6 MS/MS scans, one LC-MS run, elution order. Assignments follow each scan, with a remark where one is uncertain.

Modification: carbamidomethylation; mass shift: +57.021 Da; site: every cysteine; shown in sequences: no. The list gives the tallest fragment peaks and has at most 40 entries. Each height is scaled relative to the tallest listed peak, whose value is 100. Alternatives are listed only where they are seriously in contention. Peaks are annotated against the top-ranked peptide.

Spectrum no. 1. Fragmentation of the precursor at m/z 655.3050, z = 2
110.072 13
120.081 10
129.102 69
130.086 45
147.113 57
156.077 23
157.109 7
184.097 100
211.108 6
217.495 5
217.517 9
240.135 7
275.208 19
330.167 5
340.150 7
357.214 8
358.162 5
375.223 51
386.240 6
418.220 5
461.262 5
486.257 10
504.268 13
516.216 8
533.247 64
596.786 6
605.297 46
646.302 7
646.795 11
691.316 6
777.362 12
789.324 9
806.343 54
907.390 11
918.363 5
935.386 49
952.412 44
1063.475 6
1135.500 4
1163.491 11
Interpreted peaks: y1 +K 147.113, y2 +K(succ) 375.223, y3 +E 504.268, y6 +GTD 777.362, b3 +RFN 418.220, b4 +D 533.247, b6 +GT 691.316, b7 +D 806.343, b8 +E 935.386, b9 +K(succ) 1163.491, y1-H2O 129.102, y1-NH3 130.086, y2-H2O 357.214, y3-H2O 486.257, y9-H2O 1135.500, b4-NH3 516.216, b8-NH3 918.363, a8 907.390, prec-H2O^2+ 646.302, prec-NH3^2+ 646.795, int EK(succ)-CO 330.167, int EK(succ)-H2O 340.150, int EK(succ) 358.162, imm F 120.081
ID: RFNDGTDEK(succ)K
Confidence: 0.99
Other possibilities: n/a
Precursor error: +0.6 ppm | Matched intensity: 63% | Protein: ATP synthase F(1) complex subunit alpha, mitochondrial (Atp5f1a, Q03265) | Position in protein: 231-240 | Precursor neutral mass: 1308.595 Da | Stretches of unproven order: R1-N3, G5-T6

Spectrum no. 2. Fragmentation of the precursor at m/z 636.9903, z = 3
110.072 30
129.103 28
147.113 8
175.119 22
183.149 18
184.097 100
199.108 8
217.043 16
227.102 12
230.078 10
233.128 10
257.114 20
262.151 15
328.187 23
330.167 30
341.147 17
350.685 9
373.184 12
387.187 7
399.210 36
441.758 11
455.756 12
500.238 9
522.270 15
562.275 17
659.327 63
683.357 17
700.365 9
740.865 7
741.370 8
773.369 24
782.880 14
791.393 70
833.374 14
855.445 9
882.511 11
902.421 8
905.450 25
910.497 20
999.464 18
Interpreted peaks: y1 +R 175.119, y2 +S 262.151, y3 +H 399.210, y4 +Y 562.275, y5 +P 659.327, y5^2+ 330.167, y6 +N 773.369, y6^2+ 387.187, y7 +E 902.421, y8 +P 999.464, y8^2+ 500.238, y11^2+ +RPL 683.357, y12^2+ +D 740.865, y13^2+ +T 791.393, y14^2+ +K(succ) 905.450, b2 +VK(succ) 328.187, b5 +TDR 700.365, b5^2+ 350.685, b7 +PL 910.497, b7^2+ 455.756, y13-NH3^2+ 782.880, a7 882.511, int PE-CO 199.108, int PE 227.102, int PEN 341.147, int TDR 373.184, imm H 110.072, y12^2+ isotope 741.370
ID: VK(succ)TDRPLPENPYHSR
Confidence: 0.99
Other possibilities: n/a
Precursor error: +0.1 ppm | Matched intensity: 68% | Protein: NADH dehydrogenase [ubiquinone] 1 alpha subcomplex subunit 8 (Ndufa8, Q9DCJ5) | Position in protein: 131-145 | Precursor neutral mass: 1907.949 Da | Stretches of unproven order: P6-L7

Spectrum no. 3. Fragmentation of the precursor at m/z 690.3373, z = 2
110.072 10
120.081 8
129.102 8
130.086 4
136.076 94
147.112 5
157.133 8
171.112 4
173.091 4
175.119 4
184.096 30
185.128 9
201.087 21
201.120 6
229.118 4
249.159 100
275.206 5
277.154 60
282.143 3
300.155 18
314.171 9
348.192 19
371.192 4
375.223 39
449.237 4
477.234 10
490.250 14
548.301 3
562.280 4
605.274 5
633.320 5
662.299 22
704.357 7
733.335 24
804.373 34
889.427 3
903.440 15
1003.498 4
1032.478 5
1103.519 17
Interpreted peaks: y1 +K 147.112, y2 +K(succ) 375.223, y3 +D 490.250, y4 +D 605.274, y5 +G 662.299, y6 +A 733.335, y7 +A 804.373, y8 +V 903.440, y9 +E 1032.478, y10 +A 1103.519, b2 +YL 277.154, b3 +A 348.192, b4 +E 477.234, y1-H2O 129.102, y1-NH3 130.086, a2 249.159, a4 449.237, int LA-CO 157.133, int VA 171.112, int AE-CO 173.091, int LA 185.128, int AE 201.087, int EV 229.118, int AEV-H2O 282.143, int AEV 300.155, int LAE 314.171, int AEVA 371.192, imm Y 136.076
ID: YLAEVAAGDDK(succ)K
Confidence: 0.99
Other possibilities: n/a
Precursor error: -1.1 ppm | Matched intensity: 87% | Protein: 14-3-3 protein zeta/delta (Ywhaz, P63101) | Position in protein: 128-139 | Precursor neutral mass: 1378.660 Da | Stretches of unproven order: Y1-L2

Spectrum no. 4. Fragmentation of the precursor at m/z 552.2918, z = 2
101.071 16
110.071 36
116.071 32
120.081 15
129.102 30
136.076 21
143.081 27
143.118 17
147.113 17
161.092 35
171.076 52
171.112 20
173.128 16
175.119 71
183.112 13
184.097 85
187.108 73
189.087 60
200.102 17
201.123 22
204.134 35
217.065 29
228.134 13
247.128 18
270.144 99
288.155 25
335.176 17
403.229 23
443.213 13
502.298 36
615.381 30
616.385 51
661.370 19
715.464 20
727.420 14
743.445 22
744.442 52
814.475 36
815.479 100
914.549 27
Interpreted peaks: y1 +K 147.113, y2 +G 204.134, y3 +M 335.176, y6 +VQV 661.370, b3 +DVK(succ) 443.213, y1-H2O 129.102, a2 187.108, imm Q 101.071
ID: DVK(succ)VQVMGK
Confidence: 0.90
Other possibilities: n/a
Precursor error: -0.2 ppm | Matched intensity: 16% | Protein: Adenylyl cyclase-associated protein 1 (Cap1, P40124) | Position in protein: 395-403 | Precursor neutral mass: 1102.569 Da | Stretches of unproven order: D1-K3, V4-V6

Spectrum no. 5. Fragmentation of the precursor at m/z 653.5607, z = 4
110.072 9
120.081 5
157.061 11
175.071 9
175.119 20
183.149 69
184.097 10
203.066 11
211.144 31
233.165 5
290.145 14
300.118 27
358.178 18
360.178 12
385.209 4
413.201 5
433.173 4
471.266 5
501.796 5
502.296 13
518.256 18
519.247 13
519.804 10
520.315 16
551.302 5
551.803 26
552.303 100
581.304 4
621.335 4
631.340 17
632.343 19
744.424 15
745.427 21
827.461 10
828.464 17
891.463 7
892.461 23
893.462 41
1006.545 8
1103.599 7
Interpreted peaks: y1 +R 175.119, y5 581.304, b3 +M(ox)GK(succ) 433.173, imm H 110.072, imm F 120.081
ID: M(ox)GK(succ)ITSEELHYFVQNHFTSAR
Confidence: 0.60
Other possibilities: n/a
Precursor neutral mass: 2610.214 Da

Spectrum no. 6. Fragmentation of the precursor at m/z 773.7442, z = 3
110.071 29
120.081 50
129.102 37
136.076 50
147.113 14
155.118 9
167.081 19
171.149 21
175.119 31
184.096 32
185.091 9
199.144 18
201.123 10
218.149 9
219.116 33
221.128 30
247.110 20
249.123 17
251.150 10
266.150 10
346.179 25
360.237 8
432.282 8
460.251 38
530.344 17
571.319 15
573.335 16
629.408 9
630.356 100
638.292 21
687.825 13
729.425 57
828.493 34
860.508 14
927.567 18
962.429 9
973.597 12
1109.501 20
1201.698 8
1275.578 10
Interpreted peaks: y1 +R 175.119, y3 +GK(succ) 460.251, y4 +L 573.335, y5 +G 630.356, y6 +V 729.425, y7 +V 828.493, y8 +V 927.567, b2 +TF 249.123, b8 962.429, b9 +F 1109.501, b11-H2O 1275.578, b11-H2O^2+ 638.292, b12-H2O^2+ 687.825, a2 221.128, int PS-H2O 167.081, int VV-CO 171.149, int PS 185.091, int VV 199.144, int LH 251.150, imm H 110.071, imm F 120.081, imm Y 136.076
ID: TFYGLHQDFPSVVVVGLGK(succ)R
Confidence: 0.99
Other possibilities: n/a
Precursor error: +2.1 ppm | Matched intensity: 68% | Protein: Cytosol aminopeptidase (Lap3, Q9CPY7) | Position in protein: 85-104 | Precursor neutral mass: 2318.211 Da | Stretches of unproven order: T1-F2, Y3-D8, P10-V12, G18-K19

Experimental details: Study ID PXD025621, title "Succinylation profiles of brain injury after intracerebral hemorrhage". The sample material stems from Mus musculus. Sample details: strain: C57BL/6; material: brain tissue; treatment: sham (saline injection); time: 3 days after surgery; extract: succinyllysine-enriched peptides. Digestion: trypsin. Instrument = Q Exactive HF; fragmentation = HCD.